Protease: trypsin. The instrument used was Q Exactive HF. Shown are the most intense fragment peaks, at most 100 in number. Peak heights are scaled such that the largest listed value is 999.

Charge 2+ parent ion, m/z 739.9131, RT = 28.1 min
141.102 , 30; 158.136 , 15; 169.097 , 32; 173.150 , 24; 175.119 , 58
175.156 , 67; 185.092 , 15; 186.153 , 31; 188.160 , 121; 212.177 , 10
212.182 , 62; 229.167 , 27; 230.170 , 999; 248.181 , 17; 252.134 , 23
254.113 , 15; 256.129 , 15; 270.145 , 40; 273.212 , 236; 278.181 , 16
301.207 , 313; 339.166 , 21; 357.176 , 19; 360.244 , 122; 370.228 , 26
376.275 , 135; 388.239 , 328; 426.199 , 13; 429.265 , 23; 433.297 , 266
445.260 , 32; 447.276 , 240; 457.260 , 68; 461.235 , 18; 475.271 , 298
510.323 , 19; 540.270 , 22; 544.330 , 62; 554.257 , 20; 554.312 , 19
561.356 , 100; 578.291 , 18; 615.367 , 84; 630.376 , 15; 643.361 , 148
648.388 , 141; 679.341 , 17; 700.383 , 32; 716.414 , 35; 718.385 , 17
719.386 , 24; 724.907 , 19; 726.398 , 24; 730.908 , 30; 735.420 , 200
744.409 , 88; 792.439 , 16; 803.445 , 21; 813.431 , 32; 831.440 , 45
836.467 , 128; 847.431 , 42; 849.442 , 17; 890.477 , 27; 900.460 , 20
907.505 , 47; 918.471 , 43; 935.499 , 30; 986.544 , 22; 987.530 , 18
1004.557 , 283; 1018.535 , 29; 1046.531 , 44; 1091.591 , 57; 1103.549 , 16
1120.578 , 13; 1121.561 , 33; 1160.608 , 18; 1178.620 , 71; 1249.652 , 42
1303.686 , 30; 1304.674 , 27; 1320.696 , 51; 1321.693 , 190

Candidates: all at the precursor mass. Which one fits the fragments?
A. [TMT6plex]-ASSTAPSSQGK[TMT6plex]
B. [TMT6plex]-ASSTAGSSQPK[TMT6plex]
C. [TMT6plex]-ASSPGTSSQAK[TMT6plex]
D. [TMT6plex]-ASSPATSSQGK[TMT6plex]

D
Count of matched b and y ions: 16 for A, 8 for B, 9 for C and 19 for D.

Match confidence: firm
Annotation: 376.275 y1; 433.297 y2; 561.356 y3; 648.388 y4; 735.420 y5; 836.467 y6; 907.505 y7; 1004.557 y8; 1091.591 y9; 1178.620 y10; 301.207 b1; 388.239 b2; 475.271 b3; 643.361 b5; 744.409 b6; 831.440 b7; 918.471 b8; 1046.531 b9; 1103.549 b10; 544.330 y3-NH3; 630.376 y4-H2O; 890.477 y7-NH3; 986.544 y8-H2O; 987.530 y8-NH3; 1160.608 y10-H2O; 370.228 b2-H2O; 457.260 b3-H2O; 554.312 b4-H2O; 726.398 b6-H2O; 813.431 b7-H2O; 900.460 b8-H2O; 273.212 a1; 360.244 a2; 447.276 a3; 615.367 a5; 716.414 a6; 803.445 a7; 1018.535 a9; 730.908 p-H2O++; 141.102 internal PA-CO; 169.097 internal PA; 185.092 internal SP; 252.134 internal PAT-H2O; 256.129 internal SPA; 270.145 internal PAT; 357.176 internal SPAT; 230.170 intact tag